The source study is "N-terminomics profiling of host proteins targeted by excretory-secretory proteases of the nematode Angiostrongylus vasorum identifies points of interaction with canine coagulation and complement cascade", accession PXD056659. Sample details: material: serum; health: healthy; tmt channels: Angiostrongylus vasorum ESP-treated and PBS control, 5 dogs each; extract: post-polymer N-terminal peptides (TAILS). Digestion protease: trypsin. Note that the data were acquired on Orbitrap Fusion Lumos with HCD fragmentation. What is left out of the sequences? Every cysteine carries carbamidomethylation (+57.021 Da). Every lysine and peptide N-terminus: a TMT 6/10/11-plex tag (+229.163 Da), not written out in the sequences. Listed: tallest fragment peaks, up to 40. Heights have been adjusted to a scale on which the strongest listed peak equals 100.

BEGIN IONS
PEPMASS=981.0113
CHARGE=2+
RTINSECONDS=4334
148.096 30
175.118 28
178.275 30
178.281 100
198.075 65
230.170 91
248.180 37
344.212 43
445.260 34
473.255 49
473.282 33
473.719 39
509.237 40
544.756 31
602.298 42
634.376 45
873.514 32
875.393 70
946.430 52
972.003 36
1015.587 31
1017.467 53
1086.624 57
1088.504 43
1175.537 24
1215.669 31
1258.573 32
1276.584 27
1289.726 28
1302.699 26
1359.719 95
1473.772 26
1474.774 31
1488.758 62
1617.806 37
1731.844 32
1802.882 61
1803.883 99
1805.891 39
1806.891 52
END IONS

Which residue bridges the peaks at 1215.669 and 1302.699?
That is a gap of 87.030, so it matches serine (S) (residue mass 87.032).

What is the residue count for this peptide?
Its length is 18 residues.

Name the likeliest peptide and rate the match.
NEEGSEAAASTVIGIAGR - 99%

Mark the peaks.
y1 175.118
intact tag 230.170
b1 344.212
a2 445.260
b2 473.255
y5 473.282
b3 602.298
y9 873.514
b6 875.393
b7 946.430
prec-H2O++ 972.003
y11 1015.587
b8 1017.467
y12 1086.624
b9 1088.504
b10 1175.537
y13 1215.669
b11-H2O 1258.573
b11 1276.584
y14 1302.699
y15 1359.719
y17 1617.806

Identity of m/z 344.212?
The peak at m/z 344.212 belongs to b1, i.e. the first residue (N), charge 1+.

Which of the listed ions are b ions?
b1, b2, b3, b6, b7, b8, b9, b10 and b11.

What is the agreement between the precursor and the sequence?
The calculated m/z equals 981.0105; accordingly, the error equals +0.8 ppm.